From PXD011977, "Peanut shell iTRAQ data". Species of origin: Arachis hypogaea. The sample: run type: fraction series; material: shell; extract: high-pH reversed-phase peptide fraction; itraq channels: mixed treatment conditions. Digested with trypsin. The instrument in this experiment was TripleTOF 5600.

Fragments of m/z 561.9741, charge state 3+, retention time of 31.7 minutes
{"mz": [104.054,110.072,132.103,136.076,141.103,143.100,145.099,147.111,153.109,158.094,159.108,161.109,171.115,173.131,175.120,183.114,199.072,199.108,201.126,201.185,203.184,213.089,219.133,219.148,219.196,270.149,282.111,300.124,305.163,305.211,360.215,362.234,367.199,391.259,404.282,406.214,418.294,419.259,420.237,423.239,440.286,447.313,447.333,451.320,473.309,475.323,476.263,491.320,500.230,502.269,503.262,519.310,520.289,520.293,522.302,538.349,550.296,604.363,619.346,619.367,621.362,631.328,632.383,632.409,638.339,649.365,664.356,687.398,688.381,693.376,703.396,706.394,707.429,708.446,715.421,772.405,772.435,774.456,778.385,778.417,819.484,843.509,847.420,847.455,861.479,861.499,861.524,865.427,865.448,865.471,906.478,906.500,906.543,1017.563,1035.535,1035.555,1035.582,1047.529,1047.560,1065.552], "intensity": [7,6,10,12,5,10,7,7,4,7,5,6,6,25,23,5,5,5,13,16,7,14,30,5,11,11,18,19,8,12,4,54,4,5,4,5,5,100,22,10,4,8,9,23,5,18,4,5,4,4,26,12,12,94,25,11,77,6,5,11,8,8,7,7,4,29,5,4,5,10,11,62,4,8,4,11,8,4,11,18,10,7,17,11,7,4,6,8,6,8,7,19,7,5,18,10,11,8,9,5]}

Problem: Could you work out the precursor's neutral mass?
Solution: That works out to 1682.900 Da: (m/z − 1.00728) × 3.

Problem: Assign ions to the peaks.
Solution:
104.054: immonium M
158.094: y1-NH3
175.120: y1
305.163: y2-NH3
391.259: a1
406.214: y3-NH3
419.259: b1
423.239: y3
502.269: y4-H2O
503.262: y4-NH3
520.289: y4
522.302: a2
550.296: b2
619.346: y5
621.362: a3
649.365: b3
688.381: y6-H2O
706.394: y6
778.417: b4
819.484: y7
847.420: b5-H2O
865.448: b5
906.500: y8
1017.563: y9-H2O
1035.555: y9
1047.560: b7-H2O
1065.552: b7

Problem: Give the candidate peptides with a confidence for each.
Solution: (itraq8)-NMVESLSVPTFR
Match probability: 99%

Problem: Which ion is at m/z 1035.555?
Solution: The peak at m/z 1035.555 comes from y9, that is, the last 9 residues (ESLSVPTFR), charge 1+.

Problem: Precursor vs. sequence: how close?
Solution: The theoretical m/z is 561.9729, which gives an error of +2.1 ppm.

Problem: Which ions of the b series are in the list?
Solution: b1, b2, b3, b4, b5 and b7.

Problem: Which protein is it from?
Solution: Dihydrolipoamide acetyltransferase component of pyruvate dehydrogenase complex (DS421_19g671500, A0A6B9VDK1), residues 269 to 280.